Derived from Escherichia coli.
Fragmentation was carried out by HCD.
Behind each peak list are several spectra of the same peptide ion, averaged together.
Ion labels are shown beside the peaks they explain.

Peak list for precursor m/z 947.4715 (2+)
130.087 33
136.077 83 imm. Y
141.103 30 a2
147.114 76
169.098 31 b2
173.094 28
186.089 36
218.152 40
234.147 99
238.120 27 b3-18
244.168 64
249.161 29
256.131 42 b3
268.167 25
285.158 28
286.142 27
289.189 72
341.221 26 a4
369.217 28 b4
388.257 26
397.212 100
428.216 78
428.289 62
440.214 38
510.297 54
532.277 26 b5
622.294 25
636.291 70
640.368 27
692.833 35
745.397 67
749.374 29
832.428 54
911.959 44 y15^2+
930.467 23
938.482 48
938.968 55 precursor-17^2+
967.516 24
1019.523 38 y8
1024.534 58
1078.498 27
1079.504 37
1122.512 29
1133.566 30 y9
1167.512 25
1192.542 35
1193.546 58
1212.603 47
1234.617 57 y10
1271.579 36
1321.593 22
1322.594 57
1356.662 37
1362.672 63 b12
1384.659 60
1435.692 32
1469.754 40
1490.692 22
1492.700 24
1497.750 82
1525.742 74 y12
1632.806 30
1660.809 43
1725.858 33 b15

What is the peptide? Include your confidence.
APSLYQTNPNYILYSK with a sodium ion in place of a proton (+21.982 Da) (unlocalised)
Match confidence: high, 99%

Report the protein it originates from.
Ferrienterobactin receptor (fepA, P05825), residues 490 to 505.

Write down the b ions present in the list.
b2, b3, b4, b5, b12 and b15.

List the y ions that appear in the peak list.
y8, y9, y10, y12 and y15.

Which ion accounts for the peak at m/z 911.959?
It is y15^2+ at m/z 911.959: the last 15 residues (PSLYQTNPNYILYSK), charge 2+.